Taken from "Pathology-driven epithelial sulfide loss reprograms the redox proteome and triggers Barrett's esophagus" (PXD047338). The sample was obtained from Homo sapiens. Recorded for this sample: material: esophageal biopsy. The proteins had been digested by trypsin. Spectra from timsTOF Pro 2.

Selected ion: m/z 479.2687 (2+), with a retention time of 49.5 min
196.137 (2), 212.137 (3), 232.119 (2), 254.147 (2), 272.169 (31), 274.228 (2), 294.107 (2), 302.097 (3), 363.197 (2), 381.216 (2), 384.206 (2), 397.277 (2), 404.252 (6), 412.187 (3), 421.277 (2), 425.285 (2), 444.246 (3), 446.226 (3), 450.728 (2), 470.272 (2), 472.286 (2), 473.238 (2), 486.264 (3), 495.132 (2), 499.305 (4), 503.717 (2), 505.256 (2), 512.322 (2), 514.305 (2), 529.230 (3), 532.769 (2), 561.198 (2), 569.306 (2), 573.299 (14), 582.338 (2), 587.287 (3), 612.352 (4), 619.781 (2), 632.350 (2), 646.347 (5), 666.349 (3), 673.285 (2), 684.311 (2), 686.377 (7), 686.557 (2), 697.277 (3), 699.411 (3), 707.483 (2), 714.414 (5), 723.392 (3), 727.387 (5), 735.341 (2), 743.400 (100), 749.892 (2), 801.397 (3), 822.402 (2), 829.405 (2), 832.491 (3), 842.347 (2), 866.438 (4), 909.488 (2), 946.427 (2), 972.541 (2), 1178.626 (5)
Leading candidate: TIGISVDPR
Confidence: 0.90
Modifications: none
Monoisotopic mass: 956.5291 Da
Precursor mass error: -6.5 ppm
Measured neutral mass: 956.523 Da
Stretches of unproven order: T1-I2, G3-I4, V6-D7, P8-R9
Peak labels:
254.147 b3-H2O+
272.169 y2+
363.197 y7-H2O++
470.272 parent-H2O++
472.286 b5+
486.264 y4+
573.299 y5+
686.377 b7+
743.400 y7+